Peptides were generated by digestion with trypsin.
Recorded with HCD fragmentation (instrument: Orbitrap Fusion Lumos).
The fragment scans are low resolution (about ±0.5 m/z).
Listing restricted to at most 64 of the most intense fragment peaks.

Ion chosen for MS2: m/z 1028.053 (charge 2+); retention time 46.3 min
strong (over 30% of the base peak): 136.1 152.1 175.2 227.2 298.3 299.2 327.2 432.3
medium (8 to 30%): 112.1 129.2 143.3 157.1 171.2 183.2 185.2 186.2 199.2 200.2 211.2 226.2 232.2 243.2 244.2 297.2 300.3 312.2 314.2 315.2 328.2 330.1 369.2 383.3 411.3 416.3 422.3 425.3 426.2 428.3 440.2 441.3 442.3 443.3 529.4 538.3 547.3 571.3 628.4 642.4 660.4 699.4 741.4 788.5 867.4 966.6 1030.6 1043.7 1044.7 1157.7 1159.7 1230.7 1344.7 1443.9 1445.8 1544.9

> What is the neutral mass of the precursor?
2054.091 Da = 2 × (m/z − 1.00728).

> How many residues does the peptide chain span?
Residues: 19.

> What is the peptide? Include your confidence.
ILALAETNAQLEKLDAEGR (90%)

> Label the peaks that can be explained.
298.3 b3; 227.2 b2; 432.3 y4; 175.2 y1; 199.2 a2; 788.5 y7; 1030.6 y9; 232.2 y2; 642.4 y6-H2O; 660.4 y6; 547.3 y5; 411.3 b4; 383.3 a4; 157.1 y1-H2O